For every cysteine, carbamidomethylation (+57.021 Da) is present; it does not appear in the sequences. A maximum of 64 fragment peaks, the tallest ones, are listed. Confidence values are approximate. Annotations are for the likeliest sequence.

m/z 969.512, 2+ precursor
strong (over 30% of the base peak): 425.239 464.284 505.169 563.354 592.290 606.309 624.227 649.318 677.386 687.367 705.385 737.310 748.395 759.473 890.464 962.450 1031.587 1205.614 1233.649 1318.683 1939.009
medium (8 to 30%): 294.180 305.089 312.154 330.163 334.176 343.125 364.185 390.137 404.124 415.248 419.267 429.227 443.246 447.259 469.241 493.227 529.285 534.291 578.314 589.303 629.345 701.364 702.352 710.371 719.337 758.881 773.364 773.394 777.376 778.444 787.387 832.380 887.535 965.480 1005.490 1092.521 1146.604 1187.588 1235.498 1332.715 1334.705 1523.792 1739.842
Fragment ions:
759.473	y7
464.284	y4
606.309	b5
705.385	b6
677.386	a6
1233.649	y12
425.239	b4-H2O
1031.587	y10
687.367	b6-H2O
563.354	y5
748.395	y14 2+
443.246	b4
1332.715	y13
330.163	b3
1146.604	y11
578.314	a5
312.154	b3-H2O
294.180	y2
887.535	y8
447.259	y4-NH3
Possible identities:
- DLTLYVSDGSQPVVGLFK [0.99]
Theoretical neutral mass: 1937.0146 Da; Matched intensity: 42%; Residues whose order the peaks leave open: D1-T3, G9-S10, P12-V13, G15-L16, F17-K18

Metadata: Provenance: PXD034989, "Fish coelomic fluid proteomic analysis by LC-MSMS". Protein cleavage by trypsin. Acquisition was done on timsTOF Pro.